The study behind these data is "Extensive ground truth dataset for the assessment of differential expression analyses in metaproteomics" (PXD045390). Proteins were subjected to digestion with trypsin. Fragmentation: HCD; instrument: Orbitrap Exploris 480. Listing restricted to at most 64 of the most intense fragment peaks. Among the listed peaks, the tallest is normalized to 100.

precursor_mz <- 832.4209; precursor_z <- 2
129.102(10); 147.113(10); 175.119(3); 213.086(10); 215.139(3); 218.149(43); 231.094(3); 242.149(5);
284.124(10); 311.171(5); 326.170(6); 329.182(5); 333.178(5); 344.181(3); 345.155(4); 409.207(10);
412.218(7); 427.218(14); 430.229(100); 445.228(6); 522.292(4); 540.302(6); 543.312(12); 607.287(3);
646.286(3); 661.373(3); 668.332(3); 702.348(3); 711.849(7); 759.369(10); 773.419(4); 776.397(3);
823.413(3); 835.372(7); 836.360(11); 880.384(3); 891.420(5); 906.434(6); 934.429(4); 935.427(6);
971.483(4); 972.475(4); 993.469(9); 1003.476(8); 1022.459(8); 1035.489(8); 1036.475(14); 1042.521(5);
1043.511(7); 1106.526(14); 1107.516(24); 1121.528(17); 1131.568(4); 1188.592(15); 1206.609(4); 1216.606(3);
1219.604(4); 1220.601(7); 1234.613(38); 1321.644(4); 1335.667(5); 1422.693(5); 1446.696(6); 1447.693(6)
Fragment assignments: 147.113 is y1 +K, 218.149 is y2 +A, 333.178 is y3 +D, 430.229 is y4 +P, 543.312 is y5 +I, 773.419 is y7 +MV, 1003.476 is y9 +DD, 1131.568 is y10 +K, 1188.592 is y11 +G, 1335.667 is y12 +F, 668.332 is y12^2, 1422.693 is y13 +S, 711.849 is y13^2, 242.149 is b3 +AGI, 329.182 is b4 +S, 661.373 is b7 +FGK, 776.397 is b8 +D, 891.420 is b9 +D, 1022.459 is b10 +M, 1121.528 is b11 +V, 1234.613 is b12 +I, 1446.696 is b14 +PD, 759.369 is b15^2 +A, 129.102 is y1-H2O, 412.218 is y4-H2O, 311.171 is b4-H2O, 1216.606 is b12-H2O, 823.413 is parent-H2O^2, 213.086 is int PD, 284.124 is int PDA, 326.170 is int IPD, 1447.693 is b14 13C
Putative IDs:
  AGISFGKDDMVIPDAK (99%)
Mods: none | Formula: C73H118N18O24S | Precursor error: -0.9 ppm | Explained intensity: 65% | Cleavages seen: 13 of 15 | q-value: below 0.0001 | Observed mass: 1662.827 Da